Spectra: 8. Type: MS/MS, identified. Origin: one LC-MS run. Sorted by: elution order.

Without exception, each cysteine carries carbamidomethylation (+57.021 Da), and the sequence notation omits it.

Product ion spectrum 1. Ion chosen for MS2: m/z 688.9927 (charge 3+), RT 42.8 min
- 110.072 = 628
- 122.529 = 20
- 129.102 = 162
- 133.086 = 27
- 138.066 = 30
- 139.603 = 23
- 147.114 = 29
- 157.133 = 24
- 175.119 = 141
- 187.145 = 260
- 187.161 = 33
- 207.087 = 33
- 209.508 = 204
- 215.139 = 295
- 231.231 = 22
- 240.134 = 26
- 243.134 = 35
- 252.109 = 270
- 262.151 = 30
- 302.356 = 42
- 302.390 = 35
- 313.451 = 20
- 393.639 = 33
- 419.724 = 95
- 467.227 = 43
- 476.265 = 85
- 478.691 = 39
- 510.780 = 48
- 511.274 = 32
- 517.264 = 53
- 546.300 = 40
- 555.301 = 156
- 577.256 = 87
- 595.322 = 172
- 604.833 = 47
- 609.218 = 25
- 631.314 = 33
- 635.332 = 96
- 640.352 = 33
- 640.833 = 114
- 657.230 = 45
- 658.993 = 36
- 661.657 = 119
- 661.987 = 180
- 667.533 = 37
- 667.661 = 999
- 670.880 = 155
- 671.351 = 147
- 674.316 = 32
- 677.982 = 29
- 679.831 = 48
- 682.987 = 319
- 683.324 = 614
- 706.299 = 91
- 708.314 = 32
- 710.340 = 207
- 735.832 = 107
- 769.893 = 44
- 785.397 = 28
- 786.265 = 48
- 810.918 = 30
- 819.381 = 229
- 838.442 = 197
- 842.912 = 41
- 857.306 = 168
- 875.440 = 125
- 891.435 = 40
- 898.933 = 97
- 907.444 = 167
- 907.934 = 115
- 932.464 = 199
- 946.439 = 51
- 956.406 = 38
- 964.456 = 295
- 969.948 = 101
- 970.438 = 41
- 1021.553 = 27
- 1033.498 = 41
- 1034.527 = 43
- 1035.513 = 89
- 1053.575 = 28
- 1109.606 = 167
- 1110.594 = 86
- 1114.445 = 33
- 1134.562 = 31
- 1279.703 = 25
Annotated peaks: 110.07 is immonium H, 175.12 is y1, 187.15 is int(TI-CO), 215.14 is int(TI), 252.11 is b2, 393.64 is b6^2, 419.72 is y6^2, 467.23 is y3, 476.27 is y7^2, 478.69 is b8^2, 546.30 is y9-H2O^2, 555.30 is y9^2, 595.32 is y4, 604.83 is y10^2, 640.35 is y11^2, 657.23 is b5, 667.66 is prec-CH4SO^3, 682.99 is prec-H2O^3, 683.32 is prec-NH3^3, 710.34 is y5, 735.83 is b13^2, 786.27 is b6, 810.92 is y14-CH4SO^2, 838.44 is y6, 842.91 is y14^2, 857.31 is b7, 875.44 is y15-CH4SO^2, 898.93 is y15-NH3^2, 907.44 is y15^2, 964.46 is y16^2, 1109.61 is y9, 1114.45 is b10, 1279.70 is y11
First choice: HNEM(+15.99)EEAVGTIKDKYER [almost certain]

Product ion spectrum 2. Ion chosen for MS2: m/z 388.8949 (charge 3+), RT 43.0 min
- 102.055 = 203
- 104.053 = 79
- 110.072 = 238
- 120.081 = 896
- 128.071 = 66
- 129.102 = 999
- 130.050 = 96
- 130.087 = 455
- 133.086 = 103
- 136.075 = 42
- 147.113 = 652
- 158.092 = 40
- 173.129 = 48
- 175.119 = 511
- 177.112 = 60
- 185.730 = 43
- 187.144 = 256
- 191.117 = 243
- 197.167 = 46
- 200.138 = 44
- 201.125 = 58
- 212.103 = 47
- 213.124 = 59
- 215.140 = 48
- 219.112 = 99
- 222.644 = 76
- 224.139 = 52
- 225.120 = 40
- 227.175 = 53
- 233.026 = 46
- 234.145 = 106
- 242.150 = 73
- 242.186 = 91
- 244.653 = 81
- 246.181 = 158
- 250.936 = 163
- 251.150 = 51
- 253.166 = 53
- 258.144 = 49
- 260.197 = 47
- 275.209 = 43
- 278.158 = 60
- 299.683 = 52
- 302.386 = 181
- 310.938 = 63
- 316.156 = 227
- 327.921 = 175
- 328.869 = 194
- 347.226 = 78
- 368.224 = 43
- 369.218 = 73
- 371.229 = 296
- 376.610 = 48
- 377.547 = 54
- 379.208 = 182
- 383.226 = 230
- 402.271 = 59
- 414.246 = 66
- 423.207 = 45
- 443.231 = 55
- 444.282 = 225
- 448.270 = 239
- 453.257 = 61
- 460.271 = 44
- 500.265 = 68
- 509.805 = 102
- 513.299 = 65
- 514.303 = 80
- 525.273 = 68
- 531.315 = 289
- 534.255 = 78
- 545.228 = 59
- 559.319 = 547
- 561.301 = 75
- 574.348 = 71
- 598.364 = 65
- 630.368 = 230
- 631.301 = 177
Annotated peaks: 110.07 is immonium H, 129.10 is y1-H2O, 130.09 is y1-NH3, 147.11 is y1, 222.64 is y4^2, 242.15 is a2, 242.19 is y2-H2O, 260.20 is y2, 347.23 is y3, 371.23 is y7-NH3^2, 379.21 is a3, 383.23 is prec-NH3^3, 444.28 is y4, 448.27 is y8^2, 513.30 is y5-H2O, 531.32 is y5
First choice: (+42.01)-NLHKVSPSLK [almost certain]

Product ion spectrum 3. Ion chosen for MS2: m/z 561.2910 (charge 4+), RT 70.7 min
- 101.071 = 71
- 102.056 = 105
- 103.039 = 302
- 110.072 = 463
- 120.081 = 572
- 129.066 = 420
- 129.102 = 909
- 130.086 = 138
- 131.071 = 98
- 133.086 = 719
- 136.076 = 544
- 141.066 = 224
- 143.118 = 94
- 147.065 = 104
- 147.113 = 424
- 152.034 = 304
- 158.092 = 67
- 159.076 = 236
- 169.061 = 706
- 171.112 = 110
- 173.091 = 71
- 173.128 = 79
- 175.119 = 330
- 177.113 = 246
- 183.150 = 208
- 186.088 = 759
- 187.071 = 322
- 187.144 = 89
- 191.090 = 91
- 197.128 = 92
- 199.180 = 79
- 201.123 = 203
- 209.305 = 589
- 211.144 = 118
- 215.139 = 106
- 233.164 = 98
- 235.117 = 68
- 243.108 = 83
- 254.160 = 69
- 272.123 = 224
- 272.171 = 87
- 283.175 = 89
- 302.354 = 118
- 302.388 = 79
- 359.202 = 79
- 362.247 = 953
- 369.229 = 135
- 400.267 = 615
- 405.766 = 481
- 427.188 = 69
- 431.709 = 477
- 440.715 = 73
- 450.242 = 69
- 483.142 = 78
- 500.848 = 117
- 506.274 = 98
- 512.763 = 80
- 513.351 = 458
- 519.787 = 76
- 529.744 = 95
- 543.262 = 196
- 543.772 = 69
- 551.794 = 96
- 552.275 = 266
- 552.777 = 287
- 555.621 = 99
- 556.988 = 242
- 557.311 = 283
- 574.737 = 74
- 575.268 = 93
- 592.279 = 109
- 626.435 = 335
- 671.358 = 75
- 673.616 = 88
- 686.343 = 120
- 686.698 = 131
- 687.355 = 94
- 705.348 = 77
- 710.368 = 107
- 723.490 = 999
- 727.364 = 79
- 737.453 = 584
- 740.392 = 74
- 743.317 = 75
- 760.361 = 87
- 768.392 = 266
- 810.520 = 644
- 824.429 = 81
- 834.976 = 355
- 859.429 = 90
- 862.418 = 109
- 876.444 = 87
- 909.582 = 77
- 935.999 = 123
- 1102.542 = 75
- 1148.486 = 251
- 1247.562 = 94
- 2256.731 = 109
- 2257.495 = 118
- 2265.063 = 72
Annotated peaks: 101.07 is immonium Q, 102.06 is immonium E, 110.07 is immonium H, 129.10 is y1-H2O, 130.09 is y1-NH3, 147.11 is y1, 158.09 is a2, 169.06 is b2-NH3, 186.09 is b2, 243.11 is b3, 362.25 is y6^2, 400.27 is y3, 405.77 is y7^2, 513.35 is y4, 556.99 is y15^3, 626.44 is y5, 723.49 is y6, 810.52 is y7, 834.98 is y15^2, 909.58 is y8, 936.00 is y17^2
First choice: GQGESDPLDHEPAVSPLLPRK [almost certain]

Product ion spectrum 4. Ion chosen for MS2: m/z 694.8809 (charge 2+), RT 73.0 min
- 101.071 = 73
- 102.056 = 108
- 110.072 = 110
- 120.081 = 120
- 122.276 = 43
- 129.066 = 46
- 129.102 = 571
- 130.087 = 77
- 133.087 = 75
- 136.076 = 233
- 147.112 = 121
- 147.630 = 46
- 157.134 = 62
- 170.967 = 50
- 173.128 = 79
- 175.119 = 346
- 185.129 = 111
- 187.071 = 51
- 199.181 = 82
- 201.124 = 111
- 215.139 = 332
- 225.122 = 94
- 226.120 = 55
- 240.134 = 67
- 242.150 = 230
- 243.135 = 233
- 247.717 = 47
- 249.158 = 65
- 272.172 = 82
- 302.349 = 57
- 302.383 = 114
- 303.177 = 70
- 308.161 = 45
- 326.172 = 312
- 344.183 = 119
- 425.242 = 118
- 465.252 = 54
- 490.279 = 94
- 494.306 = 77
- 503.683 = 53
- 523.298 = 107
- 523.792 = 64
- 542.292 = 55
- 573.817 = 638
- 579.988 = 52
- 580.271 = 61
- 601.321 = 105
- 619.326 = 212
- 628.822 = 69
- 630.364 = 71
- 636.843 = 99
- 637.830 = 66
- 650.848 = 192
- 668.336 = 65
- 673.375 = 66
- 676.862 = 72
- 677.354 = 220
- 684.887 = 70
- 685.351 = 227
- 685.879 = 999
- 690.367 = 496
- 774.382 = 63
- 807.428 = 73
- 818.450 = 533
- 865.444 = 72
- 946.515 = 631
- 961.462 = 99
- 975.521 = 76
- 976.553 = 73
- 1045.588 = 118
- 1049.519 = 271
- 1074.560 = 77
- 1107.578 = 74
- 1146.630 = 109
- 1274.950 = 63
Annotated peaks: 101.07 is immonium Q, 102.06 is a1, 157.13 is int(AL-CO), 173.13 is int(TV-CO), 175.12 is y1, 185.13 is int(AL), 201.12 is int(TV), 215.14 is a2, 225.12 is b2-H2O, 243.14 is b2, 326.17 is b3-H2O, 344.18 is b3, 425.24 is b4-H2O, 465.25 is y8-NH3^2, 490.28 is y4, 523.30 is y9^2, 573.82 is y10^2, 601.32 is y5-H2O, 619.33 is y5, 630.36 is y11^2, 685.88 is prec-H2O^2, 690.37 is y6, 818.45 is y7, 946.52 is y8, 1045.59 is y9, 1146.63 is y10
First choice: ELTVQKAEALMR [almost certain]

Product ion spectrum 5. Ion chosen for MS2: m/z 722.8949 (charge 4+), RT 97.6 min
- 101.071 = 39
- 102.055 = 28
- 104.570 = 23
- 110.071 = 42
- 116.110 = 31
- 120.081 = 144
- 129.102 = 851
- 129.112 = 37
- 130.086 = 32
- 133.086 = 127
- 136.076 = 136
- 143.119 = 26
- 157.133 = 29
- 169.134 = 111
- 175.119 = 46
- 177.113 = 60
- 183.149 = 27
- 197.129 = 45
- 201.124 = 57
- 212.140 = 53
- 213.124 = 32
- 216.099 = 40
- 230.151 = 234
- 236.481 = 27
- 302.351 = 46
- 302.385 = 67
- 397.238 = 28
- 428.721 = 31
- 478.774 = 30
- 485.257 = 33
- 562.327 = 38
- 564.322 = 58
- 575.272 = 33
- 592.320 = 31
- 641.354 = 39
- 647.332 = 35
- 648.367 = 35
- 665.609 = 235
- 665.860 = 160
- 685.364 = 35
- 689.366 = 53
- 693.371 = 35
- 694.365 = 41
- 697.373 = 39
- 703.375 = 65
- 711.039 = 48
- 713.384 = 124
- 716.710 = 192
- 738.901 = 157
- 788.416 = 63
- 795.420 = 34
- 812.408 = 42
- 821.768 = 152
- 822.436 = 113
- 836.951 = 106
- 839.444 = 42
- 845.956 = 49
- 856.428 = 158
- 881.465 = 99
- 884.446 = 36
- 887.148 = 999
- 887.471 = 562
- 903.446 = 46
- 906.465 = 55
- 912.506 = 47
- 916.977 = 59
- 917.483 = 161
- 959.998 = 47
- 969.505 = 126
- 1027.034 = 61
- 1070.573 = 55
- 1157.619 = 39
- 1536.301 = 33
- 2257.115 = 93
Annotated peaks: 101.07 is immonium Q, 102.06 is immonium E, 120.08 is immonium F, 129.11 is immonium R, 136.08 is immonium Y, 175.12 is y1, 212.14 is b2-H2O, 213.12 is b2-NH3, 230.15 is b2, 397.24 is b8-H2O^2, 428.72 is y7^2, 485.26 is y8^2, 564.32 is y5, 592.32 is y10^2, 665.61 is y24^4, 665.86 is y24^4 isotope, 693.37 is y6, 697.37 is b13^2, 821.77 is y22^3, 839.44 is y15-H2O^2, 856.43 is y7, 887.15 is y24^3, 969.51 is y8, 1070.57 is y9
First choice: TKPVTGNLRPEEALQALTIYEGKFGR [highly likely]

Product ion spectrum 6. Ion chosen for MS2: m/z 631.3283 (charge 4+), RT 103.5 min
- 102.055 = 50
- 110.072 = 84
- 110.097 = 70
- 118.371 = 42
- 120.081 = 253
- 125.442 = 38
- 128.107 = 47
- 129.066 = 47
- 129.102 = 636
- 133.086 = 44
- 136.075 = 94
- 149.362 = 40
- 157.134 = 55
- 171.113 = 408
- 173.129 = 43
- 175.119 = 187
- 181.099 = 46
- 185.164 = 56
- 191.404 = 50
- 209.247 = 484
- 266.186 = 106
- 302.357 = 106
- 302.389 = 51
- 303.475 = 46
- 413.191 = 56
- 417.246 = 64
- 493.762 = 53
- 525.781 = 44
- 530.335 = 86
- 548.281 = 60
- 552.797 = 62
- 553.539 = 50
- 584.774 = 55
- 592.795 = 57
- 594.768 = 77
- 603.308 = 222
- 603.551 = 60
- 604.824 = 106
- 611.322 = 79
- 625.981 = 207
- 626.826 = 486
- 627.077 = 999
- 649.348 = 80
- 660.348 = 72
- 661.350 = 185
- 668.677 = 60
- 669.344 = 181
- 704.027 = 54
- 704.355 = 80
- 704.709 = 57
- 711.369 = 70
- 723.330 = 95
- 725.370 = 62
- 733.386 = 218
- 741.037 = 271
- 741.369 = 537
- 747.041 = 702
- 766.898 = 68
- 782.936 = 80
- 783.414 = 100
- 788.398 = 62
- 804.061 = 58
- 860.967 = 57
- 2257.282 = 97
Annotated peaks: 102.06 is immonium E, 110.07 is immonium H, 128.11 is a1, 175.12 is y1, 266.19 is b2-H2O, 417.25 is y3, 530.34 is y4, 548.28 is y9^2, 604.82 is y10^2, 626.83 is prec-H2O^4, 627.08 is prec-NH3^4, 669.34 is y11^2, 704.03 is y18^3, 704.36 is y18^3 isotope, 733.39 is y12^2, 747.04 is y19^3, 860.97 is y15^2
First choice: (+42.01)-LKEEMEGVVKELAENNHILER [almost certain]

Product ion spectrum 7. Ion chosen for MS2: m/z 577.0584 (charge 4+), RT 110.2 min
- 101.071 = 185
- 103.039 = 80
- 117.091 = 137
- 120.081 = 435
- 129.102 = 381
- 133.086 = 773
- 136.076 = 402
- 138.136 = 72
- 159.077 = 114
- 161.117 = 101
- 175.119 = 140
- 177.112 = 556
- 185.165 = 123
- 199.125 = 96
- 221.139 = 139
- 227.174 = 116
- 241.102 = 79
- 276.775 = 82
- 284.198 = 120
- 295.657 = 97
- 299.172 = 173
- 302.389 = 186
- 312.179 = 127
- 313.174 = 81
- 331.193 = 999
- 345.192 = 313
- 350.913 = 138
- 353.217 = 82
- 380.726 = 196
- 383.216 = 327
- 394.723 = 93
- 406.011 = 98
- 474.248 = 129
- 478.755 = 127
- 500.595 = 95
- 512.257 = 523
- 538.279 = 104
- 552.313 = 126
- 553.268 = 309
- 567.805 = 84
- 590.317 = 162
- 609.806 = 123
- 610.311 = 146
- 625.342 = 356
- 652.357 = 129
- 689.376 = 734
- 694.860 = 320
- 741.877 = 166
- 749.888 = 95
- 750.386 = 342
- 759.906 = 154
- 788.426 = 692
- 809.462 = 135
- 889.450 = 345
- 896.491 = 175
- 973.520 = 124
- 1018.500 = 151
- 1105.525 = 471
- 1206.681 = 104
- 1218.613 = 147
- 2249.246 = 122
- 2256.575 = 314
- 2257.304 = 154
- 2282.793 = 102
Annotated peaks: 101.07 is immonium Q, 120.08 is immonium F, 136.08 is immonium Y, 159.08 is b2, 175.12 is y1, 227.17 is int(LL), 284.20 is int(GLL), 295.66 is b5^2, 299.17 is int(QGL), 312.18 is y2, 313.17 is y5^2, 345.19 is b6^2, 383.22 is y3, 394.72 is b7^2, 478.76 is b9-NH3^2, 512.26 is y4, 553.27 is y9^2, 609.81 is y10^2, 610.31 is y10^2 isotope, 625.34 is y5, 689.38 is b6, 694.86 is y12^2, 749.89 is y13-H2O^2, 750.39 is b14-NH3^2, 889.45 is y7, 973.52 is b9, 1018.50 is y8, 1105.53 is y9, 1218.61 is y10
First choice: TGFRQVVQGLLSETYLEAHR isolated at M+1 [highly likely]

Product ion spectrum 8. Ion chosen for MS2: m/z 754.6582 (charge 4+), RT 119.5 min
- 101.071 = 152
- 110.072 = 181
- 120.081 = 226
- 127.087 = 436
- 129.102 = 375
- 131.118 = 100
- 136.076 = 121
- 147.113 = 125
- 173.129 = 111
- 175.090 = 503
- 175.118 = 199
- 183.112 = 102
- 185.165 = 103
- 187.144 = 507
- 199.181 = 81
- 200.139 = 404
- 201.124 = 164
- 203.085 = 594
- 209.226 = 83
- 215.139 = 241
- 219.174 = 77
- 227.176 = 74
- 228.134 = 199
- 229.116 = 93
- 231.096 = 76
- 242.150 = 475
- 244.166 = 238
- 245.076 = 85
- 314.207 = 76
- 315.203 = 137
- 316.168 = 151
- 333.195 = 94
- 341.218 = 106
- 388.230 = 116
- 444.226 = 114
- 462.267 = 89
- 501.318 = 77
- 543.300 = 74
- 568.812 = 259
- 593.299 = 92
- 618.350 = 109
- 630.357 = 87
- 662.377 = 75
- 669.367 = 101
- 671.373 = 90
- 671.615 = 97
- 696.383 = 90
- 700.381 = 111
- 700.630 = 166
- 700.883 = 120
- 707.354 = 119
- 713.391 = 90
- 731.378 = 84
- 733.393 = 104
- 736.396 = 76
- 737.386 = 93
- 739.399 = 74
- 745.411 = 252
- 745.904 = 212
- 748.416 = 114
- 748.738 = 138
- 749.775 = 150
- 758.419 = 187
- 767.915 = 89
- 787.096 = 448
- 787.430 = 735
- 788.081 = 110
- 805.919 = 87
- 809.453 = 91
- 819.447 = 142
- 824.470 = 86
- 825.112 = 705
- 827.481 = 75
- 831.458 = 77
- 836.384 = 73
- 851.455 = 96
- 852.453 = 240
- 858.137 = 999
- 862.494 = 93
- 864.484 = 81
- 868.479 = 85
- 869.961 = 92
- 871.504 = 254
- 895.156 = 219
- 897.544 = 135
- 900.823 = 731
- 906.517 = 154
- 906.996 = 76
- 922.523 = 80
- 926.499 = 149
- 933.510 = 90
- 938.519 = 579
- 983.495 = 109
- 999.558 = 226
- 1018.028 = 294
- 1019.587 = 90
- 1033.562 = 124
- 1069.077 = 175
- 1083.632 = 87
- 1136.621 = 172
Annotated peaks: 101.07 is immonium Q, 110.07 is immonium H, 175.09 is a2, 175.12 is y1, 203.09 is b2, 314.21 is int(LSI), 316.17 is b3, 341.22 is int(LQV), 388.23 is y4, 444.23 is b4, 501.32 is y5, 543.30 is b5, 568.81 is y10^2, 618.35 is y11^2, 630.36 is y6, 758.42 is y7, 767.92 is y14^2, 787.10 is y21^3, 787.43 is y21^3 isotope, 824.47 is y15^2, 825.11 is y22^3, 858.14 is y23^3, 871.50 is y8, 900.82 is y24^3, 938.52 is y25^3, 999.56 is y9, 1136.62 is y10
First choice: AMLQVNPEERLSIAEVVHQLQEIAAAR [almost certain]

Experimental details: Sample: Homo sapiens. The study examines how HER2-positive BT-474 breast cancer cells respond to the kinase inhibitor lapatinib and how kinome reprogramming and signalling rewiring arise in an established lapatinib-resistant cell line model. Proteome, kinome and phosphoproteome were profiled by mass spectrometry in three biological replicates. Recorded for this sample: material: cultured breast cancer cells. Enzymatic digestion was performed using trypsin. MS2 fragmentation method: HCD.